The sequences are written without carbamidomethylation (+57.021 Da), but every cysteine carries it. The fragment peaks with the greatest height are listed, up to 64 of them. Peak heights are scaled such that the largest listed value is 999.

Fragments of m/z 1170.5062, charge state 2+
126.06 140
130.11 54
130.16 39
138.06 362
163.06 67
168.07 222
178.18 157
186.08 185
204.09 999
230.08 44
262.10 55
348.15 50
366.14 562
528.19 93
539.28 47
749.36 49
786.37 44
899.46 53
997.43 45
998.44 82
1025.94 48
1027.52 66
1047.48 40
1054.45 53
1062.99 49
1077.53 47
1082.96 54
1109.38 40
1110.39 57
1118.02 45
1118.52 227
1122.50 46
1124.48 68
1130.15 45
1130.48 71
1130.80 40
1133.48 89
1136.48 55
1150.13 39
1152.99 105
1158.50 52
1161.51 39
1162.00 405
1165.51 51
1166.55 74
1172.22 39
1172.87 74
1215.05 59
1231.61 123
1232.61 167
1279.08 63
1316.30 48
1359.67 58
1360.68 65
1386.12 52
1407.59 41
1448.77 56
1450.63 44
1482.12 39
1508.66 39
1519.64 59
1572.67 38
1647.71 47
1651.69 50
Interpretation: ESESCDCLQGFQLTHSLGGGTG
Match probability: 90%
Bond coverage: 6 of 21
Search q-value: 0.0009
Termini: one end was not made by the enzyme
Assigned peaks:
y5	348.15
y9	786.37
y10	899.46
y11	1027.52
b9	1109.38
b21-NH3^2	1124.48
precursor-H2O^2	1161.51
precursor-NH3^2	1162.00
y13	1231.61
y13 isotope	1232.61
y14	1359.67
y14 isotope	1360.68

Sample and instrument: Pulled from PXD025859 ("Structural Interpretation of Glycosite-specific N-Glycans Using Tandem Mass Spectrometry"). Conditions of this sample: organism: Mus musculus; material: brain; treatment: sialidase. The peptides result from digestion with trypsin. MS/MS on Orbitrap Fusion Lumos, fragmentation by HCD.